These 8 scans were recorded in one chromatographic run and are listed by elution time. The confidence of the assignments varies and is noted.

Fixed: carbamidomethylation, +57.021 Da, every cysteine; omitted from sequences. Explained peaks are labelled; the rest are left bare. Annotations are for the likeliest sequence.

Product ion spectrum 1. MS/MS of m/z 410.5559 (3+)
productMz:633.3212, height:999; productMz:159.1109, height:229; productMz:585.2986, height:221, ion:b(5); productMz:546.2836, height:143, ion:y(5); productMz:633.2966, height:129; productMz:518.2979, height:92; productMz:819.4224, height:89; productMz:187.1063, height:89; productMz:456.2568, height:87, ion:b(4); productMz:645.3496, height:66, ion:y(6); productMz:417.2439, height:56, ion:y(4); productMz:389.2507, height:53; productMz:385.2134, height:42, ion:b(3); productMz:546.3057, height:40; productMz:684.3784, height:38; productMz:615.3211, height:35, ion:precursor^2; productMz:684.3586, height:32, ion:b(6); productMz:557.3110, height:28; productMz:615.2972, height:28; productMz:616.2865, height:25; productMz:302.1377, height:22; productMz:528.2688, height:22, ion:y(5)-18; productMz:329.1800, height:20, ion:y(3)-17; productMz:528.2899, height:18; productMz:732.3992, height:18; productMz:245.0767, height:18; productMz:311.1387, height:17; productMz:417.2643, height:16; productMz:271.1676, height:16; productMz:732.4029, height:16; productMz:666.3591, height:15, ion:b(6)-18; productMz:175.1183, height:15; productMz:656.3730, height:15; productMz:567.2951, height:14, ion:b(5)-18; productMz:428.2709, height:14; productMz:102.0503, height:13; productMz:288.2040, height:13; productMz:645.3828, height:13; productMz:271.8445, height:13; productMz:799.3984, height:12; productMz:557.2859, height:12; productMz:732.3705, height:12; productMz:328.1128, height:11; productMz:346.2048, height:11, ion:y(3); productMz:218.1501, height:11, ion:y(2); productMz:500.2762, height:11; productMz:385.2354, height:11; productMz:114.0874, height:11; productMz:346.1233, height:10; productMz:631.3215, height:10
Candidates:
1. RVEAEVEAQAK - very strong, 99%
PTMs: none
Formula: C51H88N16O19
Mass error: +3.8 ppm
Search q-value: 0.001

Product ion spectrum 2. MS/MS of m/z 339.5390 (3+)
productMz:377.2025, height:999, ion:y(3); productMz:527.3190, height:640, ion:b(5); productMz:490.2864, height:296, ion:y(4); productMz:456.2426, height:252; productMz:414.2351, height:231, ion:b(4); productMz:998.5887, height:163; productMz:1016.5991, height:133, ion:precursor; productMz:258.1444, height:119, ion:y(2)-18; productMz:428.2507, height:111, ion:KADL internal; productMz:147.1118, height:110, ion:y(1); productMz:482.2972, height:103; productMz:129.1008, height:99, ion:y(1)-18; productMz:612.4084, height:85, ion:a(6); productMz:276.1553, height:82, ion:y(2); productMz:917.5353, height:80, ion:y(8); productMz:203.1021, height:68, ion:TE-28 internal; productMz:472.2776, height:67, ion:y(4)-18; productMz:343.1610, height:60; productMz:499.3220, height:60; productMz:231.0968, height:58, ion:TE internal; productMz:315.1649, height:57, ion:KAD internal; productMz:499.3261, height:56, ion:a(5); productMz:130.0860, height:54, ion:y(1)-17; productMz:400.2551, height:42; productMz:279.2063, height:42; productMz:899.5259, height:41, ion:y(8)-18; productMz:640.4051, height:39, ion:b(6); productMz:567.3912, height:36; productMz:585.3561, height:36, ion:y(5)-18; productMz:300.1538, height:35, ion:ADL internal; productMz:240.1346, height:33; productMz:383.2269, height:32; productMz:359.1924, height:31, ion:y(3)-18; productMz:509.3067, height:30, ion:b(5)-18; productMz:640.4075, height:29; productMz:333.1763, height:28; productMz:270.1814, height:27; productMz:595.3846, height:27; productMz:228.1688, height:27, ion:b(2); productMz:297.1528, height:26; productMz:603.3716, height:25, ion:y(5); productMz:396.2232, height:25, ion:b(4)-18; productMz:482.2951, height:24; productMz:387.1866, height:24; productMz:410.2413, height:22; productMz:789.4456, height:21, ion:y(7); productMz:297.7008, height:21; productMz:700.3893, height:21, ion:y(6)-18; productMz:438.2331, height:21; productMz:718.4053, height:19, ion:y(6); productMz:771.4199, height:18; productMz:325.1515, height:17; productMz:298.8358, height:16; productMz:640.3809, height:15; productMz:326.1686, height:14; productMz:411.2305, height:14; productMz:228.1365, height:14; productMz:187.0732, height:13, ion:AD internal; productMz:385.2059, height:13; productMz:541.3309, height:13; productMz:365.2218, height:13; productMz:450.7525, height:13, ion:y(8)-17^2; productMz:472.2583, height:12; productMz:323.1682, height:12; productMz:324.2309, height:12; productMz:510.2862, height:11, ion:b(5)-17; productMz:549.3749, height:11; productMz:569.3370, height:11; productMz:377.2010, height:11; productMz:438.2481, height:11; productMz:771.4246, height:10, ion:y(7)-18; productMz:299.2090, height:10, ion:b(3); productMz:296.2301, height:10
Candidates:
1. VKADLLTEK - moderate, 65%
2. VKADILTEK - very weak, 35%

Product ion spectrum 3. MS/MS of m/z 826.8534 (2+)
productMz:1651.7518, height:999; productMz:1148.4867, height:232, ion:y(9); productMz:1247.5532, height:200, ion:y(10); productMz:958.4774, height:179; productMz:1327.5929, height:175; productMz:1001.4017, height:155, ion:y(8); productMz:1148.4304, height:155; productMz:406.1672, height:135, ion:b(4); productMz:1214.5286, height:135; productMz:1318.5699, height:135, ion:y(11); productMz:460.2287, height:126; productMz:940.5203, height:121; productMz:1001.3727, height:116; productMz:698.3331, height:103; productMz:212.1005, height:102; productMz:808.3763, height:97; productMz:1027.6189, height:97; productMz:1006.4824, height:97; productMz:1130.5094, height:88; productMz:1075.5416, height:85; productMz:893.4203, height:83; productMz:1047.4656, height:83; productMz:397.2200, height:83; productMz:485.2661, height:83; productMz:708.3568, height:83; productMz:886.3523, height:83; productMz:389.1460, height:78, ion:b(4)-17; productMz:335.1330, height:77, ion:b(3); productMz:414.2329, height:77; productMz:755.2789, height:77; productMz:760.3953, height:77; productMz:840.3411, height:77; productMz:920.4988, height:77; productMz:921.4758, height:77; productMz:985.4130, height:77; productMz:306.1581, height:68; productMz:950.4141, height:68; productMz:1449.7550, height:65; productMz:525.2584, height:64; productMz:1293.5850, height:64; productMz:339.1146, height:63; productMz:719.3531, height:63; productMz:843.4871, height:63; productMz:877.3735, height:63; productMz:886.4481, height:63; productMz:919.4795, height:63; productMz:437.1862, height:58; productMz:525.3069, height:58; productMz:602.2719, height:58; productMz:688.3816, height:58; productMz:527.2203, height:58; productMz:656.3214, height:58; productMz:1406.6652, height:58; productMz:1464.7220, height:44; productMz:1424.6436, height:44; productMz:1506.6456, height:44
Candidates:
1. GNYAVFDMDNTSYR - strong, 90%
PTMs: none
Formula: C71H101N19O25S
Mass error: -0.9 ppm
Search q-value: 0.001

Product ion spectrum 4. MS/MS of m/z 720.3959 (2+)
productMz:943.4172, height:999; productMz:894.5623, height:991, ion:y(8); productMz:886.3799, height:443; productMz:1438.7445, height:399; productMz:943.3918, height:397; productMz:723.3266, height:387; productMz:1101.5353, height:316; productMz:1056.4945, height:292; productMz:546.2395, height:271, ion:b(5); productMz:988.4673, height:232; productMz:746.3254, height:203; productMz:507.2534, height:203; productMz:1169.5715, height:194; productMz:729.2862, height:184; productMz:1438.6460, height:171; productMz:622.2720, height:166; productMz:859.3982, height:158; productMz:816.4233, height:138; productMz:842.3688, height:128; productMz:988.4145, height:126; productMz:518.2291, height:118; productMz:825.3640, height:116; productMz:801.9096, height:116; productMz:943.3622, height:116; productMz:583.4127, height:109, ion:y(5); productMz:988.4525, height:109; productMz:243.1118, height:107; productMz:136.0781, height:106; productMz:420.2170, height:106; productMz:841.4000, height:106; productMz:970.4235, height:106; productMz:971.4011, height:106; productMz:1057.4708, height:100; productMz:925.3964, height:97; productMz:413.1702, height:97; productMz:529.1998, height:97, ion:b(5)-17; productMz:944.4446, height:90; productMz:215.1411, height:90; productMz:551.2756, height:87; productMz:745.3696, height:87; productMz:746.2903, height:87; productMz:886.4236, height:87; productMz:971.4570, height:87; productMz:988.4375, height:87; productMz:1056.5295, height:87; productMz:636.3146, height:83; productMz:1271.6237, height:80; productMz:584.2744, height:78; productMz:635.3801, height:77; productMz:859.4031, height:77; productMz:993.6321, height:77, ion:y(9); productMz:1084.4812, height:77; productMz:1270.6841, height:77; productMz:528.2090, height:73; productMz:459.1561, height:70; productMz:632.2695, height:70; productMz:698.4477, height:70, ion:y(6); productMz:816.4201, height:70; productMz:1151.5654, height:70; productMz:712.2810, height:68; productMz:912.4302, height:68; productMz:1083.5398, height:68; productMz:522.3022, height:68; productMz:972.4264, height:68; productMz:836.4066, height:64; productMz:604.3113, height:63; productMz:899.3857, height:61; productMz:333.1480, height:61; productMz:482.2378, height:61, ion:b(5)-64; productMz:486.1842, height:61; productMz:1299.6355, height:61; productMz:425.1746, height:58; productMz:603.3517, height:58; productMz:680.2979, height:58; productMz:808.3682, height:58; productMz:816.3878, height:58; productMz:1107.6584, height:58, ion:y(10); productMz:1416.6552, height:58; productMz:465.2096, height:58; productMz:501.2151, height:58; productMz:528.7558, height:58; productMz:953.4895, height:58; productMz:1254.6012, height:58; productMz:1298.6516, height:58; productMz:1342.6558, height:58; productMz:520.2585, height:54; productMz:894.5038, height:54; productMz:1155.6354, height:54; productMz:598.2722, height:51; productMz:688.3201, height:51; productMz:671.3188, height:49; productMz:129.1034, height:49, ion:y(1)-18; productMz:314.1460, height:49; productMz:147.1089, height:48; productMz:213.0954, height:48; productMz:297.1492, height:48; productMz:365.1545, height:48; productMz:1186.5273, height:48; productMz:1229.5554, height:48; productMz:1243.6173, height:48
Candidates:
1. GM(+15.99)QNVPVDPILIK - strong, 90%
PTMs: oxidation on M2
Formula: C64H110N16O19S
Mass error: -5.6 ppm
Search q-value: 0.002

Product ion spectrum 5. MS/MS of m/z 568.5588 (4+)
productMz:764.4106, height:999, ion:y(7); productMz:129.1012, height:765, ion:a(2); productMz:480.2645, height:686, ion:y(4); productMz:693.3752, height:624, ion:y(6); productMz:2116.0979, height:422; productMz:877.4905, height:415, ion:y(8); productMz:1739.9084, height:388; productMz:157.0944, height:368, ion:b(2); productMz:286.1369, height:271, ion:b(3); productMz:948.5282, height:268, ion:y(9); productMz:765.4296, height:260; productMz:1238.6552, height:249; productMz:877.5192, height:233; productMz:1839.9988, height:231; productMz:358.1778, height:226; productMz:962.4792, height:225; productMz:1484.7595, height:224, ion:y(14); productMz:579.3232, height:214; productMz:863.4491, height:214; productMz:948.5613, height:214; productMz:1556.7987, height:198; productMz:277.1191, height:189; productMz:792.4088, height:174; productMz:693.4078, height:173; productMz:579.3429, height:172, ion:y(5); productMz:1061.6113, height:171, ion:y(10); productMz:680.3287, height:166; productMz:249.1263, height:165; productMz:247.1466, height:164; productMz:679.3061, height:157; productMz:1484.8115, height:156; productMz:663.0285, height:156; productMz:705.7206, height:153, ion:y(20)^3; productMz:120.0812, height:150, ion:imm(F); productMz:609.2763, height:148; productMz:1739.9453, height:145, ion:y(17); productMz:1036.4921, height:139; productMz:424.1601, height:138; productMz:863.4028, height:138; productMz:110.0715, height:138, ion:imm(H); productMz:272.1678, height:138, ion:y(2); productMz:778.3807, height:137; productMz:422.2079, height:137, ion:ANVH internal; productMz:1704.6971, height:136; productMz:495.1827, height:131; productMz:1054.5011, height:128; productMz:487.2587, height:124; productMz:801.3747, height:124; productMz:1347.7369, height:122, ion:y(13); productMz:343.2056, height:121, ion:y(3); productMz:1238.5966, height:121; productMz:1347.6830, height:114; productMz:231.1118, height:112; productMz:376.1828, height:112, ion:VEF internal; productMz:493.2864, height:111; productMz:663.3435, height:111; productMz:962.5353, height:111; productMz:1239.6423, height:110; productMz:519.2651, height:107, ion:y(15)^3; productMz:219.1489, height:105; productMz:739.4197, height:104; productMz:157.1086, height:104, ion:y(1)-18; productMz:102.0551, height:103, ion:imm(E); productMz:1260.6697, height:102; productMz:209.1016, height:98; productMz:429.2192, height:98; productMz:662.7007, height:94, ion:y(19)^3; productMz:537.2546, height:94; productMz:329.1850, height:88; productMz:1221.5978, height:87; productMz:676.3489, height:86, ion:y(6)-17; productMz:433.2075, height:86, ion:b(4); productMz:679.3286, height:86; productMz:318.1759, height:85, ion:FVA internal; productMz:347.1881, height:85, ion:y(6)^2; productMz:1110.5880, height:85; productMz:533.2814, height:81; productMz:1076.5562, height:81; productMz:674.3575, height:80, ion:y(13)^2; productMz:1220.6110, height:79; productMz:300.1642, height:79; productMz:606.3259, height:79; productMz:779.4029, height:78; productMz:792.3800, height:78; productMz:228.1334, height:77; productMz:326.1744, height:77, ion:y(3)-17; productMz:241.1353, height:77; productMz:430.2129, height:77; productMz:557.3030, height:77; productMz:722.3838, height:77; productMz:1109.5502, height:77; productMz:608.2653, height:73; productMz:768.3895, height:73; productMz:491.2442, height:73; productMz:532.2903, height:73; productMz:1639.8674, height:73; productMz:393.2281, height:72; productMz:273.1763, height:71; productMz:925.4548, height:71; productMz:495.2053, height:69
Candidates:
1. GVEFVALAHGNDLAIANVHAPR - very strong, 99%
PTMs: none
Formula: C101H159N31O29
Mass error: +6.2 ppm
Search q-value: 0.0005
Protein: Large ribosomal subunit protein bL25 (rplY, A0A244ES66)
Protein positions: 167-188

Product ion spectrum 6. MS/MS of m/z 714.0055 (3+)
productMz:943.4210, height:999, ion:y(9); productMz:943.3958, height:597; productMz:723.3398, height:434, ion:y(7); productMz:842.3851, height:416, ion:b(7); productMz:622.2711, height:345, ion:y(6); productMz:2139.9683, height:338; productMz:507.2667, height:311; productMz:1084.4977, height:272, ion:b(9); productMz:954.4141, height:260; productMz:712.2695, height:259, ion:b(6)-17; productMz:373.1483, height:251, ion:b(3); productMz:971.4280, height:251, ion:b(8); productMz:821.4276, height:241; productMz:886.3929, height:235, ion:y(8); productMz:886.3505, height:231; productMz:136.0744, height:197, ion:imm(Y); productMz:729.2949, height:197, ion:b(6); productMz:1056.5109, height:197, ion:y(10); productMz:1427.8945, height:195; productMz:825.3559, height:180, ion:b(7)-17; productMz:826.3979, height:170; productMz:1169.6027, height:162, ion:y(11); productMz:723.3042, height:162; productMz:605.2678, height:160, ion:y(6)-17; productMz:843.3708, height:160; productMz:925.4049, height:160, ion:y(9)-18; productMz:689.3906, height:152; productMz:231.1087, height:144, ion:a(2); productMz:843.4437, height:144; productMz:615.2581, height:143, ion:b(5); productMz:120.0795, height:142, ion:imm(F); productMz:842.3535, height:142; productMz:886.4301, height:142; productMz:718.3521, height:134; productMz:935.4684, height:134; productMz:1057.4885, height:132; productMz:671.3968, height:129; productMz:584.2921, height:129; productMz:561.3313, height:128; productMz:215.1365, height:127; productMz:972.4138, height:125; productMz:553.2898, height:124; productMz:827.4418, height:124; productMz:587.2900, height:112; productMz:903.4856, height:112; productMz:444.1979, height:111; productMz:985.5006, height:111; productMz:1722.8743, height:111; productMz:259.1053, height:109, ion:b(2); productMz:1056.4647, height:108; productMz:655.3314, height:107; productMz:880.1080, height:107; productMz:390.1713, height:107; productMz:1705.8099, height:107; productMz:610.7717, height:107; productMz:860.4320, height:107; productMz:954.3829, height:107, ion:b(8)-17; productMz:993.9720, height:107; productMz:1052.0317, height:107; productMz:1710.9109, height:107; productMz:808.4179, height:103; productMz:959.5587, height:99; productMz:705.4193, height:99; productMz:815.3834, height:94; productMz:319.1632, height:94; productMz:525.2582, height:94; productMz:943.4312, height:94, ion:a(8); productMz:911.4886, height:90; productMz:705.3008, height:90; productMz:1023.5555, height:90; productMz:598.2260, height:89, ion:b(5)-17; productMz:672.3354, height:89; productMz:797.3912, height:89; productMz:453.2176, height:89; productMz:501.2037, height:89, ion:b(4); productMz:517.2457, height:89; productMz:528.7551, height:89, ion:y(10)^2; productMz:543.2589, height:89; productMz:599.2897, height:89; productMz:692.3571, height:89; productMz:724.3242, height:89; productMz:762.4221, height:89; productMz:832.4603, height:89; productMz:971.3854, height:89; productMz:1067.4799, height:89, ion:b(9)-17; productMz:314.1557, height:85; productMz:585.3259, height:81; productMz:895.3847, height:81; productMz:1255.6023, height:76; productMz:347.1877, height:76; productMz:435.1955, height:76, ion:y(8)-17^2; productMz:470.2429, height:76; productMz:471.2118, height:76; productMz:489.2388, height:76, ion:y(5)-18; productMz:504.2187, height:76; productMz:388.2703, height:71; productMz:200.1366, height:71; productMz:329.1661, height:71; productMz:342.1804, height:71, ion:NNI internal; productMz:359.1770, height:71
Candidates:
1. (-17.03)-QFNQNNIEIIGYTDSTGSR - very strong, 99%
PTMs: cyclisation to pyroglutamate on the N-terminus
Formula: C91H138N26O34
Mass error: +3.6 ppm
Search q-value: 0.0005

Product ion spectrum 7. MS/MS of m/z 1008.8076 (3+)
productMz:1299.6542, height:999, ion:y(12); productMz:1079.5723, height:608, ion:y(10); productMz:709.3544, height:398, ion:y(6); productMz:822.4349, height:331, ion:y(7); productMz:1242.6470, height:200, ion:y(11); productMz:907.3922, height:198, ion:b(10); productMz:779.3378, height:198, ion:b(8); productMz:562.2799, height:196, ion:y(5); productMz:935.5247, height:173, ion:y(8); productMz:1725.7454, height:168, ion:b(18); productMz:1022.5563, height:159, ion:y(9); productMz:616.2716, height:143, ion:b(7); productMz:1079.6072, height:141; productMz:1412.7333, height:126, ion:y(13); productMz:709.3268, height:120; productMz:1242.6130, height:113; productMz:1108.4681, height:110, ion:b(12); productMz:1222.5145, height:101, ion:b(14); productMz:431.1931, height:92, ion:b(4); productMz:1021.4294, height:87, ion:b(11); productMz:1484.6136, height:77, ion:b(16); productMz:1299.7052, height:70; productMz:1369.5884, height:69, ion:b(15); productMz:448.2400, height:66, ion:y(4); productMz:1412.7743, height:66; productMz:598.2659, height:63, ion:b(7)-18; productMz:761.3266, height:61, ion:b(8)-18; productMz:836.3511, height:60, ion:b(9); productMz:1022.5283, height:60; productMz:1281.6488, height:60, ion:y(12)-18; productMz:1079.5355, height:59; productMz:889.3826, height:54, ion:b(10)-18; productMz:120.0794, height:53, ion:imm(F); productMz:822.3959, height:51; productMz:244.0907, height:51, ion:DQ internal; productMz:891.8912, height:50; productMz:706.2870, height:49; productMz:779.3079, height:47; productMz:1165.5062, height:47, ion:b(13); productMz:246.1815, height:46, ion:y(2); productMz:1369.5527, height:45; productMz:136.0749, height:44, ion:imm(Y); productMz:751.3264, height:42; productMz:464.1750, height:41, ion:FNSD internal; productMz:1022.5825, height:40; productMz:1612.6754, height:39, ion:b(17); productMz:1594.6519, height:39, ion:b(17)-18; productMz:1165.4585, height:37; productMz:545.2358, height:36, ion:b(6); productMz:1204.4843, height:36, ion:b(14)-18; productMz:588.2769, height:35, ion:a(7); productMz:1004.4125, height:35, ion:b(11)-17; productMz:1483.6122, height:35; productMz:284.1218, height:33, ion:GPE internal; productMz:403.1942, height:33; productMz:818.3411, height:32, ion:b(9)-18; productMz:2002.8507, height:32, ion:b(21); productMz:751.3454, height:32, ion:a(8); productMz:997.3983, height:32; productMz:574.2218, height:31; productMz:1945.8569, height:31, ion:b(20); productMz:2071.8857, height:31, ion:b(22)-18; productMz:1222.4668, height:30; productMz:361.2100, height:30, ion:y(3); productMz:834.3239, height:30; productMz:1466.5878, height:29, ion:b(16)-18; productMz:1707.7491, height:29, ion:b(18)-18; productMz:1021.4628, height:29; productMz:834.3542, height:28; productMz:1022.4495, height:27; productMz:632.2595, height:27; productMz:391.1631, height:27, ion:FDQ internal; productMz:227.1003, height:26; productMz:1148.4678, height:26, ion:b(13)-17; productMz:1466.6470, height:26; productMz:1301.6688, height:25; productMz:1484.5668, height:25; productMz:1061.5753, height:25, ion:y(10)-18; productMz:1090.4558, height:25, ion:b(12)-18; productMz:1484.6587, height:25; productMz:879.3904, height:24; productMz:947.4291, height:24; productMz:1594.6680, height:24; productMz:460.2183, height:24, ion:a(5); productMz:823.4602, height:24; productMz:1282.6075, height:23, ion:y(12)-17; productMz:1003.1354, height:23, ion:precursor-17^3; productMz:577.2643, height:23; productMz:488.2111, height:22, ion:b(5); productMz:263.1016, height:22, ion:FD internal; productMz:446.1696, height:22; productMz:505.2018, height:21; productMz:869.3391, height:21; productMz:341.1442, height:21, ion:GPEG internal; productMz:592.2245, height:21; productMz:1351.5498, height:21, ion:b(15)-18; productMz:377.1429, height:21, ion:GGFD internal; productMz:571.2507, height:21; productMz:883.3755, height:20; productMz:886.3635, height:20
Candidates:
1. FGPEGGAYGANSGGFDQLGYGSLLFNSDVK - very strong, 99%
PTMs: none
Formula: C136H194N34O45
Mass error: +2.4 ppm
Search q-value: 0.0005
Protein: Uncharacterized protein (YA0595_25960, A0AAW4E3D8)
Protein positions: 56-85

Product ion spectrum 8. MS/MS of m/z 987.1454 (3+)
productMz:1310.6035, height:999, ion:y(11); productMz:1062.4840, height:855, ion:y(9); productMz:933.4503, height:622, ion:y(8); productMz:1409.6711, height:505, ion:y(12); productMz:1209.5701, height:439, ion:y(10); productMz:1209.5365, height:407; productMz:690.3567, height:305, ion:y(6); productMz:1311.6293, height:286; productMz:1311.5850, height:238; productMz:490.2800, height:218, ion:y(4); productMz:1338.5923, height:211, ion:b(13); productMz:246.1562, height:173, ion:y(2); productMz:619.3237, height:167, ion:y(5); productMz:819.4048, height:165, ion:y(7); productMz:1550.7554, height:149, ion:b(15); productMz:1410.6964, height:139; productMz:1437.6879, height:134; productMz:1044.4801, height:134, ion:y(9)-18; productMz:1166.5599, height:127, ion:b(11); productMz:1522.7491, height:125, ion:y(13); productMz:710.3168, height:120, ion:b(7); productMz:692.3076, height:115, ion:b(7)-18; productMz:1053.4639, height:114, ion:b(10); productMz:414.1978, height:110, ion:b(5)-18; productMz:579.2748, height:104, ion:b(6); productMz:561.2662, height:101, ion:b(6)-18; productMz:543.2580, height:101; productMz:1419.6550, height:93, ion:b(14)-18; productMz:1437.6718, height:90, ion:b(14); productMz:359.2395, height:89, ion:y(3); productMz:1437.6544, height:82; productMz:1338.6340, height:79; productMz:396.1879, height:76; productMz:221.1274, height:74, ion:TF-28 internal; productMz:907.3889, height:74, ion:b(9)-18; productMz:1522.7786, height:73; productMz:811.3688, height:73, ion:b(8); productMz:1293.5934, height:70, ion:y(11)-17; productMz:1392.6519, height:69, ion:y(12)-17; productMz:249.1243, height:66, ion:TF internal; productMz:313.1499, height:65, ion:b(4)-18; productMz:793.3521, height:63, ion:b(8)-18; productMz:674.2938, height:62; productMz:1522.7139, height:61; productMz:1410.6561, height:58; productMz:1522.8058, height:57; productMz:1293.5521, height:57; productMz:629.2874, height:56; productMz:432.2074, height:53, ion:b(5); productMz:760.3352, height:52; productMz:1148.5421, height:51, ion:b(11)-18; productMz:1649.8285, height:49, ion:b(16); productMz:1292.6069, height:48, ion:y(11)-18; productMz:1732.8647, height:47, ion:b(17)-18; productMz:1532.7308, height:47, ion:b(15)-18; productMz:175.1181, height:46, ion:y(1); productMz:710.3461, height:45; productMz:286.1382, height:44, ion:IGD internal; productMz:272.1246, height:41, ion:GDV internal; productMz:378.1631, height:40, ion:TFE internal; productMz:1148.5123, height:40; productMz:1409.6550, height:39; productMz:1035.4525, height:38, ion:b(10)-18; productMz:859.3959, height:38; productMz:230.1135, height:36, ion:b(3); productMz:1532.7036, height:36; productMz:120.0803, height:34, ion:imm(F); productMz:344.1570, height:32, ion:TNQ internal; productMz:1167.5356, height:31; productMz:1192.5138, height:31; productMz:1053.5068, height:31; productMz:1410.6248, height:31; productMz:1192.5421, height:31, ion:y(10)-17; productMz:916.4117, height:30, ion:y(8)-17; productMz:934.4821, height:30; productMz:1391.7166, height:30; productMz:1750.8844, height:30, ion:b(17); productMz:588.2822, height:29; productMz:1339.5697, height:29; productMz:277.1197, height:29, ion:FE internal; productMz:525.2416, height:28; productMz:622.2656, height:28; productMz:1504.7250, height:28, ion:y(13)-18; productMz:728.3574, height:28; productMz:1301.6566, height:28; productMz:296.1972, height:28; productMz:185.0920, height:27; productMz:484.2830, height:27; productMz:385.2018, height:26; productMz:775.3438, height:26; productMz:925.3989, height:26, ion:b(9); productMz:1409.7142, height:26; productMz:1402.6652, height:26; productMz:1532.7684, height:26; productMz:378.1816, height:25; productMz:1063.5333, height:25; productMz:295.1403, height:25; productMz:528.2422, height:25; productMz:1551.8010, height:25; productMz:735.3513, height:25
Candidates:
1. GATTTFMTNQIGDVLVTFENEAEMIAR - very strong, 99%
PTMs: none
Formula: C127H203N33O44S2
Mass error: +1.4 ppm
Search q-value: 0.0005

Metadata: Taxon: Pseudomonas syringae. Secretome of Pseudomonas syringae pv. actinidiae biovar 3 was compared after 24 h in hrp-inducing minimal medium with or without kiwifruit or tomato leaf extract. The study asks how plant signals and temperature affect type III secretion and protein secretion. Digestion of the proteins employed trypsin. The instrument in this experiment was TripleTOF 5600.